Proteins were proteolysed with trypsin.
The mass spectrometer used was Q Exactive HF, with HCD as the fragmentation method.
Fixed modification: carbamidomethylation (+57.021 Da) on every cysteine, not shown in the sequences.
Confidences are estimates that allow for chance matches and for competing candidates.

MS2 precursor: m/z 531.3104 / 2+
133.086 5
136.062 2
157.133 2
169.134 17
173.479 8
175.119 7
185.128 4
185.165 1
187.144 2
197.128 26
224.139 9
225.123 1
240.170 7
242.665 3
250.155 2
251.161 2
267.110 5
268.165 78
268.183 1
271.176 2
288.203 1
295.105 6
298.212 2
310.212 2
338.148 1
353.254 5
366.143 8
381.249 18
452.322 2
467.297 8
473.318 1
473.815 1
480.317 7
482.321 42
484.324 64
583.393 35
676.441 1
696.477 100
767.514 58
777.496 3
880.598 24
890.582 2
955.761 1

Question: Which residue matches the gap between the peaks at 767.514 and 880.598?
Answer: The step is 113.084; leucine or isoleucine (L/I) has residue mass 113.084 and matches it.

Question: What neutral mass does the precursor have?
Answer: First m/z − 1.00728, then × 2: 1060.606 Da.

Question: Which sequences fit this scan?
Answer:
#1 T(ph)LALVPVLR	99%

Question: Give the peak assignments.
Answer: 157.133 int(LA-CO); 175.119 y1; 185.128 int(LA); 197.128 b2-H3PO4; 242.665 y4++; 267.110 a2; 268.165 b3-H3PO4; 271.176 y2-NH3; 288.203 y2; 295.105 b2; 298.212 int(LAL); 310.212 int(LVP); 338.148 a3; 366.143 b3; 381.249 b4-H3PO4; 467.297 y4-NH3; 480.317 b5-H3PO4; 482.321 p-H3PO4++; 484.324 y4; 583.393 y5; 676.441 b7-H3PO4; 696.477 y6; 767.514 y7; 880.598 y8

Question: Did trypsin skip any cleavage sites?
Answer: The peptide contains none.

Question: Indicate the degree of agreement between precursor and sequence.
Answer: We calculate m/z 531.3096, so the error is +1.6 ppm.

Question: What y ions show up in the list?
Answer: y1, y2, y4, y5, y6, y7 and y8.

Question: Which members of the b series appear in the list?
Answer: b2 and b3.